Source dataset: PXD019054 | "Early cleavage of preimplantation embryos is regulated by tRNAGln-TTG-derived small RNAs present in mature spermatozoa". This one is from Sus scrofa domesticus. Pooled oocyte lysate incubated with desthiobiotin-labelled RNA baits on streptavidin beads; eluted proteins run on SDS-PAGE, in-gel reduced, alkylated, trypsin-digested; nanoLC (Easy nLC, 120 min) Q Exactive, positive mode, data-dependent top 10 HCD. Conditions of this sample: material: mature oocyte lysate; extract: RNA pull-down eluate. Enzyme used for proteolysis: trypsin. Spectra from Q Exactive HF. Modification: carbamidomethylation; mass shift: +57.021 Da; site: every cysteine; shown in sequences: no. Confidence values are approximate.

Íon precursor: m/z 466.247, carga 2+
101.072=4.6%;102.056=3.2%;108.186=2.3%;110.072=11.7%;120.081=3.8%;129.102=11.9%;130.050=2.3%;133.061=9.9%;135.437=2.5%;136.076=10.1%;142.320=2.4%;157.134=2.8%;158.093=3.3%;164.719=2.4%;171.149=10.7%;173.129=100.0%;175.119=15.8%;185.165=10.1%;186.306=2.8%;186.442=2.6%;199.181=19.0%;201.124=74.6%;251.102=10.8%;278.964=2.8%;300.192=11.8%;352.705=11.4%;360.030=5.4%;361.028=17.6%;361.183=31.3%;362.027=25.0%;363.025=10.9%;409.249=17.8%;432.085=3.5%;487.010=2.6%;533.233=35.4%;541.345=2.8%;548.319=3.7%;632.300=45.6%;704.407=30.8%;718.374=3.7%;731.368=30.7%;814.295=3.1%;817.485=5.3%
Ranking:
#1 SLVVGDGER 0.99
Chemical formula: C38H66N12O15 | Intensity explained: 57% | Backbone bonds with an ion: 5 of 8 | Observed mass: 930.479 Da | Cleavage: one end was not made by the enzyme | Stretches of unproven order: S1-L2, G5-D6, G7-E8
Explained peaks: 173.129 = a2, 201.124 = b2, 632.300 = y6, 533.233 = y5, 361.183 = y3, 731.368 = y7, 175.119 = y1, 300.192 = b3, 158.093 = y1-NH3, 102.056 = imm E